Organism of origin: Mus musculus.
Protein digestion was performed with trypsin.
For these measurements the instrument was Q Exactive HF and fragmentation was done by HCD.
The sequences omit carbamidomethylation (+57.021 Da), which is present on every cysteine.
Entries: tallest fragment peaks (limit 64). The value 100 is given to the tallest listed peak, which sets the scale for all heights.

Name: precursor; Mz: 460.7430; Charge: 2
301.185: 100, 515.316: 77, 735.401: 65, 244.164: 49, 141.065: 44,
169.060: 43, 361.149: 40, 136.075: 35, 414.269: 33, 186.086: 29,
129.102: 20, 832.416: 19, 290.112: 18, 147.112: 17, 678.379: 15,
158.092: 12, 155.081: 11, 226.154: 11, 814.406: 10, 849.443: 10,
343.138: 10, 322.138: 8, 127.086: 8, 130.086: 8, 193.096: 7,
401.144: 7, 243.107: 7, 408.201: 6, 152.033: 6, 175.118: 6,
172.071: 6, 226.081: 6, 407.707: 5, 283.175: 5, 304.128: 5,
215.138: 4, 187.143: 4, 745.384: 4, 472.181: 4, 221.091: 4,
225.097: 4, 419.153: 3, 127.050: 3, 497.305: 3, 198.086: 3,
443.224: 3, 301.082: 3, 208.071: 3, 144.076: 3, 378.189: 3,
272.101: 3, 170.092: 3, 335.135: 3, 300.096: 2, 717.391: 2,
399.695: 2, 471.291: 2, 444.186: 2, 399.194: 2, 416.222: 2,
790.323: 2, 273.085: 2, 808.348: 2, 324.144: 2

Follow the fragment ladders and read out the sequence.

Precursor neutral mass is 919.471 Da (m/z 460.7430, charge state 2+).

y series, read from the C-terminus, beginning at water plus a proton (19.018):
y1 147.112: +128.094 = K
y2 244.164: +97.052 = P
y3 301.185: +57.021 = G
y4 414.269: +113.084 = L/I
y5 515.316: +101.047 = T
y6 678.379: +163.063 = Y
y7 735.401: +57.022 = G
y8 849.443: +114.042 = N
Last y ion to MH+: 71.04 = A

The b series goes from the N-terminus, and its starting value is a proton (1.007):
b2 186.086: +185.079 = a gap that fits A + N, or G + Q (order open)
b3 243.107: +57.021 = G

The peptide matched here is ANGYTLGPK; its mass is calculated as 919.476 Da. The steps do not tell L from I, so the letters chosen there are not shown by the ladders.

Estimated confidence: firm, 99%
Assigned peaks: 147.112 = y1 | 244.164 = y2 | 301.185 = y3 | 414.269 = y4 | 515.316 = y5 | 678.379 = y6 | 735.401 = y7 | 849.443 = y8 | 186.086 = b2 | 243.107 = b3 | 129.102 = y1-H2O | 130.086 = y1-NH3 | 226.154 = y2-H2O | 283.175 = y3-H2O | 497.305 = y5-H2O | 717.391 = y7-H2O | 832.416 = y8-NH3 | 416.222 = y8-H2O^2+ | 169.060 = b2-NH3 | 225.097 = b3-H2O | 226.081 = b3-NH3 | 158.092 = a2 | 127.086 = GP-CO internal | 144.076 = NG-CO internal | 155.081 = GP internal | 172.071 = NG internal | 187.143 = TL-CO internal | 193.096 = GY-CO internal | 215.138 = TL internal | 221.091 = GY internal | 304.128 = GYT-H2O internal | 322.138 = GYT internal | 335.135 = NGY internal | 136.075 = Imm-Y